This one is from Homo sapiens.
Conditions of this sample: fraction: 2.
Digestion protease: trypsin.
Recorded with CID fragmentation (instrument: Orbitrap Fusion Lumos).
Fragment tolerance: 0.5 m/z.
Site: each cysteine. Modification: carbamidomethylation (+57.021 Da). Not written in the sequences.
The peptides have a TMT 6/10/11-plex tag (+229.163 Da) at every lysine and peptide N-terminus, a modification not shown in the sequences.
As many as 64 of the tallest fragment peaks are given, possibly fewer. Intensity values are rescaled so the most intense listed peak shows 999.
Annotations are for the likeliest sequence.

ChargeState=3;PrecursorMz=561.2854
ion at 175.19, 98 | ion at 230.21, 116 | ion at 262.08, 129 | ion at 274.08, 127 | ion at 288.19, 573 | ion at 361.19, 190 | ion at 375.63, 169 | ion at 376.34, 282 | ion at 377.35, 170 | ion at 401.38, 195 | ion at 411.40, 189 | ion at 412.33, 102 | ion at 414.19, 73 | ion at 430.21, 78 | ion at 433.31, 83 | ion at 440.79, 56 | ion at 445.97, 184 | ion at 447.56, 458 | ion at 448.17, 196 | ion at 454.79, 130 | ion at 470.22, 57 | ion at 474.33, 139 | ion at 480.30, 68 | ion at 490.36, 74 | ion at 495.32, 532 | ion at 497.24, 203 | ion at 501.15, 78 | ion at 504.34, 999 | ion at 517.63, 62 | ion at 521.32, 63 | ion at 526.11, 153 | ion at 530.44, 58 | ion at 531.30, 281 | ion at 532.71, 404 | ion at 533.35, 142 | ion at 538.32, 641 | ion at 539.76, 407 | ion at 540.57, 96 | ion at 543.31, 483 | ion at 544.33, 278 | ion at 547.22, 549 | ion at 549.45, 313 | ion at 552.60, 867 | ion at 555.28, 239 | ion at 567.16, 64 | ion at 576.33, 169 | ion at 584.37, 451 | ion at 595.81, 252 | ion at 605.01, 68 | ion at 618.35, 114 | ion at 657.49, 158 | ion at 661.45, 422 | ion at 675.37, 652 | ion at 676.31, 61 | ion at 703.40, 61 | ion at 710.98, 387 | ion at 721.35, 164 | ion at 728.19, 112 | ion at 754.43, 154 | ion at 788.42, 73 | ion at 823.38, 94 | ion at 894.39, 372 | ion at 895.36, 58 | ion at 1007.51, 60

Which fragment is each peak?
175.19 is y1 +R, 262.08 is y2 +S, 361.19 is y3 +V, 474.33 is y4 +L, 531.30 is y5 +G, 618.35 is y6 +S, 675.37 is y7 +G, 788.42 is y8 +L, 430.21 is y9^2 +A, 552.60 is y11^2 +DE, 823.38 is b5, 894.39 is b6 +A, 1007.51 is b7 +L, 504.34 is b7^2, 532.71 is b8^2 +G, 576.33 is b9^2 +S, 605.01 is b10^2 +G, 661.45 is b11^2 +L, 710.98 is b12^2 +V, 754.43 is b13^2 +S, 490.36 is b2-H2O, 567.16 is b9-H2O^2, 595.81 is b10-H2O^2, 480.30 is a2, 555.28 is parent-H2O^3, 895.36 is b6 iso1

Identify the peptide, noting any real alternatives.
1. M(ox)MADEALGSGLVSR (high)
2. MM(ox)ADEALGSGLVSR (very low)